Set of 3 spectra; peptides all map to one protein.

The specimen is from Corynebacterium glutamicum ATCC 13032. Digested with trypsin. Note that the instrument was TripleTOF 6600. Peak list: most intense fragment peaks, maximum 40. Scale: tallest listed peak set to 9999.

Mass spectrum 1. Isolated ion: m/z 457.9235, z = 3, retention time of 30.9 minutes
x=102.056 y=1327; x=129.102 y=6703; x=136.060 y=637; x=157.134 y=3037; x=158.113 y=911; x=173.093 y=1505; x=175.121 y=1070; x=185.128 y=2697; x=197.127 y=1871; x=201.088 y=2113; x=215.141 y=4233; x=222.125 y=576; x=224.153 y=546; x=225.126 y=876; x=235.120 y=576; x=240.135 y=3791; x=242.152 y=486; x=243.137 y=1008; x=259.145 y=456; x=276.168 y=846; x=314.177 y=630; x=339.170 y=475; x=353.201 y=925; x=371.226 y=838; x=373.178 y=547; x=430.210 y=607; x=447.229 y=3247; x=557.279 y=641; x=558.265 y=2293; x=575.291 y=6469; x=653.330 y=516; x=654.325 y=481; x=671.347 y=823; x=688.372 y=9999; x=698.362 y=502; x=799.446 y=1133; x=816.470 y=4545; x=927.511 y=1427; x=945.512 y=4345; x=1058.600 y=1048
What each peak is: 175.12 [y1] | 276.17 [y2] | 447.23 [y4] | 575.29 [y5] | 688.37 [y6] | 816.47 [y7] | 945.51 [y8] | 1058.60 [y9] | 185.13 [b2] | 314.18 [b3] | 259.15 [y2-NH3] | 373.18 [y3-NH3] | 430.21 [y4-NH3] | 557.28 [y5-H2O] | 558.27 [y5-NH3] | 671.35 [y6-NH3] | 799.45 [y7-NH3] | 927.51 [y8-H2O] | 157.13 [a2] | 173.09 [int AE-CO] | 201.09 [int AE] | 242.15 [int LQ] | 102.06 [immonium E]
Proposed peptides: {"LAEIEKLQGNTR": "secure"}

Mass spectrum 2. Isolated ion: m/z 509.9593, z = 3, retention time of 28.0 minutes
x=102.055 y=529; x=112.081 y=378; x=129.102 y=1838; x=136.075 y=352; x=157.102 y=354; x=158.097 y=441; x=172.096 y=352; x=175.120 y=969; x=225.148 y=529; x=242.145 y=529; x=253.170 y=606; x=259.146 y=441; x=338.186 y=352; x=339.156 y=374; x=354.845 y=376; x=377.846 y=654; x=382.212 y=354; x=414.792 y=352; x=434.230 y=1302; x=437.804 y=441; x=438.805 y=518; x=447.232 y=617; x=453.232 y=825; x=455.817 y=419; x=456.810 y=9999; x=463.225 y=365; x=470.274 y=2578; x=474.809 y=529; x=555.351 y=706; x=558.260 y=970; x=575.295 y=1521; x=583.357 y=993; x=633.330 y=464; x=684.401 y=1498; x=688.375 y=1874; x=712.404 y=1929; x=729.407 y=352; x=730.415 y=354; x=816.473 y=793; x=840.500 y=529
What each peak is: 175.12 [y1] | 447.23 [y4] | 575.30 [y5] | 688.38 [y6] | 816.47 [y7] | 470.27 [b4] | 583.36 [b5] | 712.40 [b6] | 840.50 [b7] | 558.26 [y5-NH3] | 253.17 [b2-NH3] | 102.06 [immonium E]
Proposed peptides: {"RLAEIEKLQGNTR": "secure"}

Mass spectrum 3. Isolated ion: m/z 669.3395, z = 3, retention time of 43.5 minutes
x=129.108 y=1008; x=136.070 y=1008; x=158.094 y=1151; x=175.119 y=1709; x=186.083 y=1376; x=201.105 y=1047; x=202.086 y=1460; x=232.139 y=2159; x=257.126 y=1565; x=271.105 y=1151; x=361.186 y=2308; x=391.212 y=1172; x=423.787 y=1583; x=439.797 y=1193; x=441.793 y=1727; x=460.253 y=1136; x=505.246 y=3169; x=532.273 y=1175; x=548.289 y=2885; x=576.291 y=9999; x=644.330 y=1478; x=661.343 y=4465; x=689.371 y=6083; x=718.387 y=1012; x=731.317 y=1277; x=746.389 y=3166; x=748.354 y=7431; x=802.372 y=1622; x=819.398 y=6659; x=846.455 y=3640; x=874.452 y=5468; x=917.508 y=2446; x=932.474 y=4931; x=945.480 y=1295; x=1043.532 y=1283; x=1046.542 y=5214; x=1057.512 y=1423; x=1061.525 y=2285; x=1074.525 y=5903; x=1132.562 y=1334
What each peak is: 175.12 [y1] | 232.14 [y2] | 361.19 [y3] | 460.25 [y4] | 748.35 [y7] | 819.40 [y8] | 932.47 [y9] | 1061.53 [y10] | 1132.56 [y11] | 391.21 [b3] | 505.25 [b4] | 576.29 [b5] | 689.37 [b6] | 746.39 [b7] | 874.45 [b8] | 945.48 [b9] | 1074.53 [b10] | 158.09 [y1-NH3] | 802.37 [y8-NH3] | 1043.53 [y10-H2O] | 1057.51 [b10-NH3] | 846.46 [a8] | 1046.54 [a10] | 257.13 [int ANA]
Proposed peptides: {"RYANALGQAELASNSVEGR": "secure"}

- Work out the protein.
  Phage shock protein A (IM30), suppresses sigma54-dependent transcription (Cgl1961, Q8NP60).

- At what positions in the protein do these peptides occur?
  RLAEIEKLQGNTR (65-77), LAEIEKLQGNTR (66-77), RYANALGQAELASNSVEGR (195-213).

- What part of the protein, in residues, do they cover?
  32 of 276 residues; coverage 12%.